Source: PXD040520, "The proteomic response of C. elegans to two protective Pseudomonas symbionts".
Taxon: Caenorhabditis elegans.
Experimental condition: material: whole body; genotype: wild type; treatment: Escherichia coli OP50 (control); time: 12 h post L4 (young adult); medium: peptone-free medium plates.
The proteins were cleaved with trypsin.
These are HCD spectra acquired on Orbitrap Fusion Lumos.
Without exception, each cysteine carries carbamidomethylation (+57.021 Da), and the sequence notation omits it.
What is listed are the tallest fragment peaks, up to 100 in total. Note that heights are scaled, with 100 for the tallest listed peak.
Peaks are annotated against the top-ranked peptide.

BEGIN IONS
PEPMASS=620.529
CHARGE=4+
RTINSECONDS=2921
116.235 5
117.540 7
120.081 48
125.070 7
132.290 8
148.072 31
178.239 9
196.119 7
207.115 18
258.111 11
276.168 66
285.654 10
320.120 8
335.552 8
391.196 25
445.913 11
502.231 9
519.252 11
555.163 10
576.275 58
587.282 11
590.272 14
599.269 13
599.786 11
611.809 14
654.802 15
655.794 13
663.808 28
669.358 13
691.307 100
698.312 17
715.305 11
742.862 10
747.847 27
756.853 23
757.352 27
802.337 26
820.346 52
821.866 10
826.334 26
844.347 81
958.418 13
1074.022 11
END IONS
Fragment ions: y2 = 276.168, y3 = 391.196, y4 = 519.252, y5 = 576.275, y6 = 691.307, y7 = 820.346, b6 = 715.305, b7 = 844.347, b11^2 = 663.808, b13^2 = 756.853, y4-NH3 = 502.231, y7-H2O = 802.337, b7-H2O = 826.334, b10-H2O^2 = 590.272, b11-H2O^2 = 654.802, b13-H2O^2 = 747.847, internal-QE = 258.111, internal-PKQEVS = 669.358, imm. F = 120.081, b13^2+i = 757.352
Leading candidate: ENREGEEPKQEVSFEDGQDTR [99%]
Mods: none
Chemical formula: C100H155N31O43
Explained intensity: 72%
Bonds covered: 10 of 20
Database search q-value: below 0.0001
Source protein: Hyaluronan/mRNA-binding protein domain-containing protein (vig-1, H2KYR1)
Measured neutral mass: 2478.087 Da